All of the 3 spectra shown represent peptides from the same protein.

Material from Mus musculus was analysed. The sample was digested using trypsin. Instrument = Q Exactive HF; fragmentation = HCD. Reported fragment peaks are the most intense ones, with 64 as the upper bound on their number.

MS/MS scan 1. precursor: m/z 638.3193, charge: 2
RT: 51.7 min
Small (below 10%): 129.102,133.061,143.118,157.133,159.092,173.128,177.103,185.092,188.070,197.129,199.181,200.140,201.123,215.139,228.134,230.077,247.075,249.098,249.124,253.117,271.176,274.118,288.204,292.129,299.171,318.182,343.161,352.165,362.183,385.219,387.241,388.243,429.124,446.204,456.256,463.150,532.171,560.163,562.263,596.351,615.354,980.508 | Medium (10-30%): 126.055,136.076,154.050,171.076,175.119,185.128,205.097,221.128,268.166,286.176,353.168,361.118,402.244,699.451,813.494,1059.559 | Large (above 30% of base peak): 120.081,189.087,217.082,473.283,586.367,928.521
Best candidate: SEMDNILANLR, 99%
Annotation:
175.12 y1+
288.20 y2+
402.24 y3+
473.28 y4+
586.37 y5+
699.45 y6+
813.49 y7+
928.52 y8+
1059.56 y9+
217.08 b2+
463.15 b4+
271.18 y2-NH3+
385.22 y3-NH3+
456.26 y4-NH3+
560.16 b5-NH3+
189.09 a2+
157.13 internal LA-CO
185.13 internal LA
200.14 internal NI-CO
228.13 internal NI
230.08 internal DN
247.08 internal MD
299.17 internal LAN
343.16 internal DNI
361.12 internal MDN

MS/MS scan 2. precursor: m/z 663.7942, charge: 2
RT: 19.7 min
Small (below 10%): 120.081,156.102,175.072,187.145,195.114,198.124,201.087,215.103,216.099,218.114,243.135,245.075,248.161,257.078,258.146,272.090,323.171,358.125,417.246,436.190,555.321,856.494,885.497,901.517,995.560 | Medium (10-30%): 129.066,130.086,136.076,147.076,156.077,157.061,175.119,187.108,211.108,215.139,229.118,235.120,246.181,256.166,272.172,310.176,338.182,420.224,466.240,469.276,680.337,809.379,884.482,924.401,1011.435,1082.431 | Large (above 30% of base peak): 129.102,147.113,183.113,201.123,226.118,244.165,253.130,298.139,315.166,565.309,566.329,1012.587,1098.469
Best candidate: EVSSDEDVQYR, 99%
Annotation:
175.12 y1+
338.18 y2+
466.24 y3+
565.31 y4+
680.34 y5+
809.38 y6+
924.40 y7+
1011.44 y8+
1098.47 y9+
229.12 b2+
211.11 b2-H2O+
298.14 b3-H2O+
201.12 a2+
136.08 Imm-Y

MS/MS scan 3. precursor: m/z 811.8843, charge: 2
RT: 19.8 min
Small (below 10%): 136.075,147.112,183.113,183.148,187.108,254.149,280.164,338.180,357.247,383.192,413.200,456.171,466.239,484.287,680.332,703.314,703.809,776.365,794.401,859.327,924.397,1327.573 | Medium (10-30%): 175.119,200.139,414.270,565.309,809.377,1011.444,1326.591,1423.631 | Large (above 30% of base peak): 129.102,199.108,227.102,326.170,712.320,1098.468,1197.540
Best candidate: AKPEVSSDEDVQYR, 99%
Annotation:
175.12 y1+
338.18 y2+
466.24 y3+
565.31 y4+
680.33 y5+
809.38 y6+
924.40 y7+
1011.44 y8+
1098.47 y9+
1197.54 y10+
1326.59 y11+
1423.63 y12+
712.32 y12++
776.37 y13++
200.14 b2+
703.31 y12-H2O++
703.81 y12-NH3++
183.11 b2-NH3+
280.16 b3-NH3+
187.11 internal VS
199.11 internal PE-CO
227.10 internal PE
326.17 internal PEV
413.20 internal PEVS
136.08 Imm-Y

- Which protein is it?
  Trifunctional enzyme subunit alpha, mitochondrial (Hadha, Q8BMS1).

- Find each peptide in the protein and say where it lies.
  SEMDNILANLR (650-660), AKPEVSSDEDVQYR (663-676), EVSSDEDVQYR (666-676).

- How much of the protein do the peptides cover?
  Coverage by residue: 25 of 763 (3%).